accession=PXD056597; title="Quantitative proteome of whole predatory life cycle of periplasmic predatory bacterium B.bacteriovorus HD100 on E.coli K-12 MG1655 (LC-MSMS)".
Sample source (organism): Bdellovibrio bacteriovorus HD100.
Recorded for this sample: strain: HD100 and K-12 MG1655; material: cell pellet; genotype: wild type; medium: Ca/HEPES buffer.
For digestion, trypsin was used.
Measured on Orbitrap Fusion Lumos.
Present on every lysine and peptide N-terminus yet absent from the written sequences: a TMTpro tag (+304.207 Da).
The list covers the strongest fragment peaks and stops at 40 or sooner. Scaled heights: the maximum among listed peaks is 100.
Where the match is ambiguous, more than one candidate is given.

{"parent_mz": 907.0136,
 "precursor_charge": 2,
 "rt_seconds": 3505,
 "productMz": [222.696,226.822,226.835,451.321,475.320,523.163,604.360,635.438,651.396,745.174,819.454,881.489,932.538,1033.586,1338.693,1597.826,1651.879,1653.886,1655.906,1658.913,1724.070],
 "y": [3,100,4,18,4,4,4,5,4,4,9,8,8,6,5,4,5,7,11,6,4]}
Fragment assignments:
451.32  y1
475.32  b2
604.36  b3
651.40  y3
819.45  b5
881.49  y5
932.54  b6
1033.59  b7
Candidate sequences:
1. GIESQITEAEK, almost certain
Mods: only the fixed ones
Molecular formula: C66[13C]14H135N15[15N]4O27
Monoisotopic mass: 1812.0126 Da
Share of listed intensity explained: 27%
Cleavages seen: 7 of 10
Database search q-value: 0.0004
Taxon: Bdellovibrio bacteriovorus
Measured neutral mass: 1812.013 Da
Order taken from the database: G1-I2, S4-Q5, A9-E10